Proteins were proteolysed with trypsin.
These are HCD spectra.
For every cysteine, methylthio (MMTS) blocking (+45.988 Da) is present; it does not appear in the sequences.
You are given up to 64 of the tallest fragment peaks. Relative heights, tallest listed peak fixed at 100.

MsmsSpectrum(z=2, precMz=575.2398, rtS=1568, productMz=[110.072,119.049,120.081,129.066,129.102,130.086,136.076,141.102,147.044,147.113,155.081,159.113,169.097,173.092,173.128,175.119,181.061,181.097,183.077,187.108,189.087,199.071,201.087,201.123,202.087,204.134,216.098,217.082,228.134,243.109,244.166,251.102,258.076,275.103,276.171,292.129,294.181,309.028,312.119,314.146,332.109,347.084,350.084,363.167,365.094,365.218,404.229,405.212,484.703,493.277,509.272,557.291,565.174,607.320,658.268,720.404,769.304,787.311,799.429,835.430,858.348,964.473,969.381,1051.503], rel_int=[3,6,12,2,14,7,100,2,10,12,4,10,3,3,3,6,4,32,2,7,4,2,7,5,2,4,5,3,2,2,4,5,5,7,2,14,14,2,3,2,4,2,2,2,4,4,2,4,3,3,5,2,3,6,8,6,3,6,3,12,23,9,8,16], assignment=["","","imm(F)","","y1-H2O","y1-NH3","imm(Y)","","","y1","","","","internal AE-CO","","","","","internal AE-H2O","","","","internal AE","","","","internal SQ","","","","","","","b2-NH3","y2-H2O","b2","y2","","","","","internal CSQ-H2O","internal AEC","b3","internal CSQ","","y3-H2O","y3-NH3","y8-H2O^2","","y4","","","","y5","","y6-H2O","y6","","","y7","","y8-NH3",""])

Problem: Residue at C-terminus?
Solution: Lysine (K).

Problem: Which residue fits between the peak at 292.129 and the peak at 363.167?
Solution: Peak-to-peak difference 71.038; matches alanine (A), residue mass 71.037.

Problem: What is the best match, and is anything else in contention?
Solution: YQAECSQFK (very strong, 99%)
Likely also present: VSEDLNQAFK [z=2] - b2 = 187.108 | y3 = 365.218 | y4 = 493.277 | y5 = 607.320 | y6 = 720.404 | y7 = 835.430 | y8 = 964.473 | y9 = 1051.503